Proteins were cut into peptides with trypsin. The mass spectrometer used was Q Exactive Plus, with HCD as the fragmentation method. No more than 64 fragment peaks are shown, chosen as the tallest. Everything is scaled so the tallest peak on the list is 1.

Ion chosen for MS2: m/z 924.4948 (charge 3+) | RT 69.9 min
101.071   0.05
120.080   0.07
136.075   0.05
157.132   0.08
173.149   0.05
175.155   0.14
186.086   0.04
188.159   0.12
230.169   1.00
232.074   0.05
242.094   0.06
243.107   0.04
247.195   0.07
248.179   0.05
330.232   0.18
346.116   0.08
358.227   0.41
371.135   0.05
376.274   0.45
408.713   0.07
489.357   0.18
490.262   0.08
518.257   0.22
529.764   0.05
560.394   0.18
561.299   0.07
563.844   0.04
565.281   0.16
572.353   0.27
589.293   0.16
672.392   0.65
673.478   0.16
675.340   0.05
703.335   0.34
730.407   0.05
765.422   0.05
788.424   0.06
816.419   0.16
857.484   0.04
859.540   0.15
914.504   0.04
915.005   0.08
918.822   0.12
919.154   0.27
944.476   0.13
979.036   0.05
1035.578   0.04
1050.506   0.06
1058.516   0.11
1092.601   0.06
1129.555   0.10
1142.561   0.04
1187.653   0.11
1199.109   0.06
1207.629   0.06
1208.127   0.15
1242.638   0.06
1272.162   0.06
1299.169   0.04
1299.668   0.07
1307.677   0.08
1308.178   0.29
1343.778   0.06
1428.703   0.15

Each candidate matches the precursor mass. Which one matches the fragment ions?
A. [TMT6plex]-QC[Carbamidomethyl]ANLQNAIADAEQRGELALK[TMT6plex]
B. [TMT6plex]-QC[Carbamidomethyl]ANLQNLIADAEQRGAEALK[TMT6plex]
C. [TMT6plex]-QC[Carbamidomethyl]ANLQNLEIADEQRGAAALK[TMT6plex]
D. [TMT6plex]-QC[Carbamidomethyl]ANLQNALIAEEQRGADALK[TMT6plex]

A, that is, [TMT6plex]-QC[Carbamidomethyl]ANLQNAIADAEQRGELALK[TMT6plex]. The b and y ions that match come to 22 for A, 13 for B, 13 for C and 16 for D.

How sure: very strong, 99%
Interpreted peaks: [(101.07, "imm. Q"), (186.09, "int(AN)"), (230.17, "tag ion"), (232.07, "int(C[Carbamidomethyl]A)"), (243.11, "int(QN)"), (330.23, "a1"), (346.12, "int(C[Carbamidomethyl]AN)"), (358.23, "b1"), (376.27, "y1"), (489.36, "y2"), (490.26, "a2"), (518.26, "b2"), (560.39, "y3"), (561.30, "a3"), (563.84, "y8-NH3^2+"), (572.35, "y8^2+"), (589.29, "b3"), (672.39, "y10^2+"), (673.48, "y4"), (675.34, "a4"), (703.34, "b4"), (765.42, "y12^2+"), (788.42, "a5"), (816.42, "b5"), (857.48, "y14^2+"), (859.54, "y6"), (914.50, "y15^2+"), (915.01, "y15^2+ 13C"), (918.82, "prec-NH3^3+"), (919.15, "prec-NH3^3+ 13C"), (944.48, "b6"), (1058.52, "b7"), (1129.56, "b8"), (1199.11, "y20-NH3^2+"), (1207.63, "y20^2+"), (1208.13, "y20^2+ 13C"), (1242.64, "b9"), (1343.78, "y10"), (1428.70, "b11")]